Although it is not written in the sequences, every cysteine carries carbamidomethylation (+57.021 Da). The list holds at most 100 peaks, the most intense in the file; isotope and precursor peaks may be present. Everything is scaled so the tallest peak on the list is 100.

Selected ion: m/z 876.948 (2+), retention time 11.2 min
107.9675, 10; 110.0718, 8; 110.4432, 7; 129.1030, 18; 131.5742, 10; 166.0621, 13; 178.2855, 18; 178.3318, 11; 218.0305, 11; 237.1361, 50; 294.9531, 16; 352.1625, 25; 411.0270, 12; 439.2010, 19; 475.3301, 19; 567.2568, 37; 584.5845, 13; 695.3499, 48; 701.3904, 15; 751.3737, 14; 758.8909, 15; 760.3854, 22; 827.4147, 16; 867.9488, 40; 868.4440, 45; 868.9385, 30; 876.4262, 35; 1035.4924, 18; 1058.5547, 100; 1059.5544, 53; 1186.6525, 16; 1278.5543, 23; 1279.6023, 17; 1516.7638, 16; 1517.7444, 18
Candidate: VHDSQKPQDQDKLSK, confident, 99%
Modified residues: none; Molecular formula: C73H121N23O27; Calculated monoisotopic mass: 1751.8802 Da; Matched intensity: 75%; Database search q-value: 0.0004; Species: Homo sapiens; Neutral mass: 1751.881 Da; Residues whose order the peaks leave open: P7-D9, Q10-D11, K12-L13, S14-K15
Annotated peaks: 475.33 (y4) | 1058.55 (y9) | 1186.65 (y10) | 1516.76 (y13) | 758.89 (y13 2+) | 827.41 (y14 2+) | 237.14 (b2) | 352.16 (b3) | 439.20 (b4) | 567.26 (b5) | 695.35 (b6) | 1035.49 (b9) | 760.39 (b13 2+) | 129.10 (y1-H2O) | 701.39 (y6-NH3) | 751.37 (b13-H2O 2+) | 867.95 (precursor-H2O 2+) | 110.07 (Imm-H) | 868.44 (precursor-H2O 2+ isotope) | 868.94 (precursor-H2O 2+ 2nd isotope) | 1059.55 (y9 isotope)

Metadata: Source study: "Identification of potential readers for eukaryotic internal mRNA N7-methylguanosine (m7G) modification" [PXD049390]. The material is from Homo sapiens. Experimental condition: strain: HepG2; material: cell lysate; extract: biotinylated RNA probe streptavidin pull-down; fraction: gel band 03. Proteins were cut into peptides with trypsin. The experiment used Orbitrap Fusion Lumos as its mass spectrometer.